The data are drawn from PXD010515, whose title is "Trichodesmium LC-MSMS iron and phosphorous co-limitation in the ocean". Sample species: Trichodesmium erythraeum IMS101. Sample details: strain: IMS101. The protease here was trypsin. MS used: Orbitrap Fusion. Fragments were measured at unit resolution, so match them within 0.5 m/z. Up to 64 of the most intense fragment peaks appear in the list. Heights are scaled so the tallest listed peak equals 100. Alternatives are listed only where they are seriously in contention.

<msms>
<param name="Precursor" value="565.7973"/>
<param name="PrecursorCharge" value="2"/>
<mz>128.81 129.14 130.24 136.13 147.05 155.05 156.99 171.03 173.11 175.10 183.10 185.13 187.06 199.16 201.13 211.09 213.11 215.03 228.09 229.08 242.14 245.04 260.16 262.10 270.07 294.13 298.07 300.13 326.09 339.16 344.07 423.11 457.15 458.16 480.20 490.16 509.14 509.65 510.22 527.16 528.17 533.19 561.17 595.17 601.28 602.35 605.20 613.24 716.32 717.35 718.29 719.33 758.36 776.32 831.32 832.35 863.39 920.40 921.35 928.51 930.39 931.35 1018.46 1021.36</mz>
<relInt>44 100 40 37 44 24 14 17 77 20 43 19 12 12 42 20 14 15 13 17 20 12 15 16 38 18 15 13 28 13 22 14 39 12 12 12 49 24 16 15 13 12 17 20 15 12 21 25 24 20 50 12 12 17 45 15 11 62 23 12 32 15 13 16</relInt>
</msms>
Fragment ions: 147.05 [y1], 294.13 [y2], 457.15 [y3], 613.24 [y5], 776.32 [y6], 863.39 [y7], 920.40 [y8], 509.14 [y9^2], 211.09 [b2], 129.14 [y1-H2O], 183.10 [a2], 136.13 [imm. Y], 458.16 [y3+i], 921.35 [y8+i]
Putative peptide: LPGSYGVYFK (confidence 0.99)
Elemental formula: C56H79N11O14
Calculated mass: 1129.5808 Da
Precursor error: -0.7 ppm
Intensity explained: 32%
Bonds covered: 8 of 9
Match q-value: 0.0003
Observed mass: 1129.580 Da